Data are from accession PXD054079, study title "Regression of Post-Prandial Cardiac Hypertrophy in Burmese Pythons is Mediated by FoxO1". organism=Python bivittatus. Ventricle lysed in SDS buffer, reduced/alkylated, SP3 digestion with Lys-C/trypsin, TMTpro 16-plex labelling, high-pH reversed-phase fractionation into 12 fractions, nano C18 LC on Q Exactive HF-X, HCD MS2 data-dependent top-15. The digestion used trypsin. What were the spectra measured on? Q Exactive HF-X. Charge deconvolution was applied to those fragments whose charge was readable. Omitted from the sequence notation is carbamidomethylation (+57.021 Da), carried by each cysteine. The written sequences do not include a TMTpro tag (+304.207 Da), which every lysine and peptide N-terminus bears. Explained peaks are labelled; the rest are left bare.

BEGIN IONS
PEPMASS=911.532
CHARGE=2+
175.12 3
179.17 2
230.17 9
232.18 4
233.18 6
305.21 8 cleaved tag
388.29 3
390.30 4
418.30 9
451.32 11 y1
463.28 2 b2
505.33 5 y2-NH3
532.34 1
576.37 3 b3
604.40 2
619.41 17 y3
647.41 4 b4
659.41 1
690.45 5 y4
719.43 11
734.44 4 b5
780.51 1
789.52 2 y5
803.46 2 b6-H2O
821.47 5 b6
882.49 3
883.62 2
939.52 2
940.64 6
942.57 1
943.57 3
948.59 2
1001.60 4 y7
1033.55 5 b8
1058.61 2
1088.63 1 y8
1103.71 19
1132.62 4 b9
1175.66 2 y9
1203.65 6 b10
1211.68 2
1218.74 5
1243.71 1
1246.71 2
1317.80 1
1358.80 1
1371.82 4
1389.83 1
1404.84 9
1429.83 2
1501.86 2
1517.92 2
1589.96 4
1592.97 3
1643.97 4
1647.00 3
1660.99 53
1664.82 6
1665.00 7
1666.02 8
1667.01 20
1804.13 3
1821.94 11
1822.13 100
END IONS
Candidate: GTLASSPDVAPAK
Posterior probability: 99%
Modifications: only the fixed ones
Chemical formula: C68[13C]14H138N16[15N]4O25
Monoisotopic mass: 1821.0493 Da
Explained intensity: 20%
Bond coverage: 9 of 12
Taxon: Python bivittatus
Neutral mass: 1821.049 Da
Residues whose order the peaks leave open: G1-T2, P7-D8, P11-A12